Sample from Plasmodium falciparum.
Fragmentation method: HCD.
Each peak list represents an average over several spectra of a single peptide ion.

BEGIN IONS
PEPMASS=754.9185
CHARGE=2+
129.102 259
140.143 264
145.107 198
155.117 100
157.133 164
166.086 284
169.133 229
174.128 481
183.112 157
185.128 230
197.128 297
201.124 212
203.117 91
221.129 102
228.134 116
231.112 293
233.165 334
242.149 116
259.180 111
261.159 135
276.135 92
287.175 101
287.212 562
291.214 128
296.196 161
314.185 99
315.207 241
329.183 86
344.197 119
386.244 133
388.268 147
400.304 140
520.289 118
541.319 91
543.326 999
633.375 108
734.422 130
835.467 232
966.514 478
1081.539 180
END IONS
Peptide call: [iTRAQ4plex]-VALDMTTLTIMR (0.99)
Molecular formula: C62[13C]3H117N16[15N]O19S2
Calculated mass: 1507.8224 Da
Explained intensity: 30%
Cleavages seen: 6 of 11
Labelled peaks:
520.289,y4
633.375,y5 +L
734.422,y6 +T
835.467,y7 +T
966.514,y8 +M
1081.539,y9 +D
543.326,b4
400.304,a3
145.107,whole tag